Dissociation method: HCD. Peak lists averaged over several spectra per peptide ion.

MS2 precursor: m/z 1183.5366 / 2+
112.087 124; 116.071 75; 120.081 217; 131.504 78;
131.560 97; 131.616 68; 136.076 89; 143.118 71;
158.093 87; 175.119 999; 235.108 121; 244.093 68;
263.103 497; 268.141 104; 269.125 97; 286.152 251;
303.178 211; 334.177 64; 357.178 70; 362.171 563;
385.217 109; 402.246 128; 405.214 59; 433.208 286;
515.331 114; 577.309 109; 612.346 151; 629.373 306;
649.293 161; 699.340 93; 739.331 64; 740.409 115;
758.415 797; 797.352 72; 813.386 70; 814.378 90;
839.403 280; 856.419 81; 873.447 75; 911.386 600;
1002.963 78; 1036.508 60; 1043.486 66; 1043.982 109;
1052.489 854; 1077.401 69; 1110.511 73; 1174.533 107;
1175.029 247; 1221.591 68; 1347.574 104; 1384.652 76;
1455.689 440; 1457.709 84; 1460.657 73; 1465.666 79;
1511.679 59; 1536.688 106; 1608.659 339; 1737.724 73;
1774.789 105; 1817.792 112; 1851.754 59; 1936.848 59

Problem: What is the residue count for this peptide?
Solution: 21 amino acid residues.

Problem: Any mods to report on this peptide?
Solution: Yes. Mods: a sodium ion in place of a proton on D9.

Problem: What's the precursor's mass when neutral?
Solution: Mass (neutral) 2365.059 Da, computed as (m/z − 1.00728) × 2.

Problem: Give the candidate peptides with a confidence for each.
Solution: FDVAVGANDAYGQYDENLVQR with a sodium ion in place of a proton (+21.982 Da) (unlocalised) (secure, 99%)

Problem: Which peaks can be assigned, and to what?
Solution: 175.119 y1 | 1052.489 y19^2 | 758.415 y6 | 911.386 b9 | 362.171 b3 | 263.103 b2 | 1455.689 y12 | 1608.659 b15 | 629.373 y5 | 433.208 b4 | 286.152 y2-NH3 | 1175.029 parent-NH3^2 | 120.081 Imm-F | 303.178 y2 | 612.346 y5-NH3 | 402.246 y3 | 112.087 Imm-R-NH3 | 235.108 a2 | 740.409 y6-H2O | 515.331 y4 | 1043.982 y19-NH3^2 | 385.217 y3-NH3 | 1174.533 parent-H2O^2 | 136.076 Imm-Y | 158.093 y1-NH3 | 856.419 y7-NH3 | 1002.963 y18^2 | 1384.652 y11 | 873.447 y7 | 357.178 int(ENL) | 244.093 int(EN) | 1221.591 y10 | 1043.486 y19-H2O^2 | 334.177 a3 | 1036.508 y8 | 405.214 a4 | 1851.754 b17

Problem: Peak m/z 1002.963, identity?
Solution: The identity of the m/z 1002.963 peak is y18^2: the last 18 residues (AVGANDAYGQYDENLVQR), charge 2+.

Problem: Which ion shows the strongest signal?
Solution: The ion observed at m/z 175.119 is y1. It represents the last residue (R), charge 1+.